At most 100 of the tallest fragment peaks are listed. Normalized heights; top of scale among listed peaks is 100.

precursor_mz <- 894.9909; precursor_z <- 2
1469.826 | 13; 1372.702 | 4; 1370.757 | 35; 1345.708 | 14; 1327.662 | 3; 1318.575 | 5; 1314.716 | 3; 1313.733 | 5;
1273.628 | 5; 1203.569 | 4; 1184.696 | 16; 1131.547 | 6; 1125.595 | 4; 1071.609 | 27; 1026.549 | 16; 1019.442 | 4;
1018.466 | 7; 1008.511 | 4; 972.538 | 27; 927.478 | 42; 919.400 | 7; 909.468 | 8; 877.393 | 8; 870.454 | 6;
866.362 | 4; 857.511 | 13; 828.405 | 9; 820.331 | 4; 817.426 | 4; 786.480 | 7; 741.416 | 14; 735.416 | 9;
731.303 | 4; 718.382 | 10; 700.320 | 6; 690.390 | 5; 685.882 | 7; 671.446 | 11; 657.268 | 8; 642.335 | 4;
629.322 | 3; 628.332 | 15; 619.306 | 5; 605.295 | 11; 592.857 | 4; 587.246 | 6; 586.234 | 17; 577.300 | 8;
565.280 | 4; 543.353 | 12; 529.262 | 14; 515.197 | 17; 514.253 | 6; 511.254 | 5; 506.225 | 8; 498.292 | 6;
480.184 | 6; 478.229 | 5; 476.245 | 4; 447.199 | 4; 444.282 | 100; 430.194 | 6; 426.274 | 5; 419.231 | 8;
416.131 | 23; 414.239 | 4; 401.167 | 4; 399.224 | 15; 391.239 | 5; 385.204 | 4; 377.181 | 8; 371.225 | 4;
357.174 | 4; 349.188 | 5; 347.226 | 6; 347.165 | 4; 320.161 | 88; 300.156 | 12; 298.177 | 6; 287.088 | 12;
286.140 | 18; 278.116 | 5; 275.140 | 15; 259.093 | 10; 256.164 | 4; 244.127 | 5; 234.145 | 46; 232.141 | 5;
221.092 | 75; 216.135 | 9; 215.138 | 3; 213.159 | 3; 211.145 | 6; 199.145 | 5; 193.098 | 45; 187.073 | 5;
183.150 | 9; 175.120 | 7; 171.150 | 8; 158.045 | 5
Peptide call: GYVVGELVDADKVPISK [99%]
PTMs: none | Monoisotopic mass: 1787.9669 Da | Precursor mass error: +0.2 ppm | Backbone bonds with an ion: 14 of 16 | Protein's organism: Bombyx mori | Observed mass: 1787.967 Da | Stretches of unproven order: G1-Y2, S16-K17
Assignments: 444.282 [y4], 320.161 [b3], 221.092 [b2], 234.145 [y2], 193.098 [a2], 1370.757 [y13], 972.538 [y9], 1071.609 [y10], 286.140 [internal-VGE], 1184.696 [y11], 399.224 [internal-VGEL], 1345.708 [b13], 1469.826 [y14], 857.511 [y8], 300.156 [internal-GEL], 543.353 [y5], 605.295 [b6], 671.446 [y6], 718.382 [b7], 183.150 [internal-PI-CO], 735.416 [y14^2+], 216.135 [y2-H2O], 419.231 [b4], 577.300 [a6], 171.150 [internal-VV-CO], 786.480 [y7], 685.882 [y13^2+], 298.177 [internal-PIS], 211.145 [internal-PI], 430.194 [internal-DADK], 347.226 [y3], 199.145 [internal-VV], 1313.733 [y12], 187.073 [internal-GE], 426.274 [y4-H2O], 401.167 [internal-VDAD], 414.239 [internal-ADKV], 213.159 [internal-LV]

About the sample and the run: The sample analysed here came from Bombyx mori. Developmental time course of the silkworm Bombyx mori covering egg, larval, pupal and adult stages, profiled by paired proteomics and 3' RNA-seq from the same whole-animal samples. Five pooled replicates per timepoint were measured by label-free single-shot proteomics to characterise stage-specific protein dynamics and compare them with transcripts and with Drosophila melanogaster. Cryo-milled whole animals lysed in LDS/DTT, short NuPAGE gel run, in-gel trypsin digestion, C18 StageTips; 50 cm C18 nanoLC, Orbitrap Exploris 480, positive mode, top-20 DDA; MaxQuant LFQ. The sample: material: whole animal; time: egg, freshly laid (white); stage: egg. Proteins were cut into peptides with trypsin. Fragmentation was carried out by HCD, with Orbitrap Exploris 480 as the instrument.